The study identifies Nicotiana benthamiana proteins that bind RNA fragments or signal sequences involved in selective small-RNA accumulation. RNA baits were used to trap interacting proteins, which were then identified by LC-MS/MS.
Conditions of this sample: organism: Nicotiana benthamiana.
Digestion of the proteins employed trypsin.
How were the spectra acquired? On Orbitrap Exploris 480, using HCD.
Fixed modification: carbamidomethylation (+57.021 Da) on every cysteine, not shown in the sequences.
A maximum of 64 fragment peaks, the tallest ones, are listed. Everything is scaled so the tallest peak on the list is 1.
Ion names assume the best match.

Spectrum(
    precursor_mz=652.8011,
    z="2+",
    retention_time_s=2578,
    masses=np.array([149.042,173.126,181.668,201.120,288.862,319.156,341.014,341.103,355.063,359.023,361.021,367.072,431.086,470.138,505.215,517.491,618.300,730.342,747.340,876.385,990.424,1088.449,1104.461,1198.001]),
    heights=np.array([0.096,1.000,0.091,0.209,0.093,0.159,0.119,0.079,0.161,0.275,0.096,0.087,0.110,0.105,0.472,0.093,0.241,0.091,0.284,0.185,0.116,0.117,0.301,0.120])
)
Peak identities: {"y3 +GDK": 319.156, "y5 +GE": 505.215, "y6 +L": 618.300, "y7 +E": 747.340, "y8 +E": 876.385, "y9 +N": 990.424, "y10 +N": 1104.461, "b2 +SI": 201.120, "a2": 173.126}
Match: SINNEELGEGDK
Certainty: very high, 99%
Formula: C52H85N15O24; Monoisotopic mass: 1303.5892 Da; Precursor error: -1.2 ppm; Explained intensity: 63%; Backbone bonds with an ion: 7 of 11; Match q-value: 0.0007; Order not shown by the fragments: S1-I2, G8-E9, G10-K12